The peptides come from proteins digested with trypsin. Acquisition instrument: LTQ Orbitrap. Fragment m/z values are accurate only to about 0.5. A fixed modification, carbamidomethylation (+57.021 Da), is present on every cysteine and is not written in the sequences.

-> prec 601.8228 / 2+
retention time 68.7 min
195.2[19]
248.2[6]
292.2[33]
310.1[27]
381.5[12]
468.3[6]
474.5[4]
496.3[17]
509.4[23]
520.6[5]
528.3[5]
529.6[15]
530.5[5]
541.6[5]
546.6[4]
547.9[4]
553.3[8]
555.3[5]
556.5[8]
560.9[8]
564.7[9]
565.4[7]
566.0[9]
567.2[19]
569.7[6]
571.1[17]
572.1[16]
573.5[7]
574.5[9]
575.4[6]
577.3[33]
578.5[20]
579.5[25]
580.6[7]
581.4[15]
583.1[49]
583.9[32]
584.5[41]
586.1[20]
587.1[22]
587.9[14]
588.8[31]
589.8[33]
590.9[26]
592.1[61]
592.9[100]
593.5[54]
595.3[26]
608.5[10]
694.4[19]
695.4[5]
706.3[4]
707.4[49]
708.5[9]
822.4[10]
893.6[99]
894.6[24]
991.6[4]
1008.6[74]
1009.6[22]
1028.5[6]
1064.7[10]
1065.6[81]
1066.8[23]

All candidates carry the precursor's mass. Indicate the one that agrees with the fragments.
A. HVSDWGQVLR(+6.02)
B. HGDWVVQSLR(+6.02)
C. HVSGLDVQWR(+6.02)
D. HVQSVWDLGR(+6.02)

B, which is HGDWVVQSLR(+6.02). b and y ions matched to peaks: 2 for A, 13 for B, 4 for C and 1 for D.

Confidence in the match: very strong
Fragment matches: b2 (195.2) | b3-H2O (292.2) | b3 (310.1) | a4 (468.3) | b4 (496.3) | y4 (509.4) | b5-H2O (577.3) | prec-H2O++ (592.9) | b5 (595.3) | y5 (608.5) | b6 (694.4) | b6 13C (695.4) | y6 (707.4) | y6 13C (708.5) | b7 (822.4) | y7 (893.6) | y7 13C (894.6) | y8-NH3 (991.6) | y8 (1008.6) | y8 13C (1009.6) | y9 (1065.6) | y9 13C (1066.8)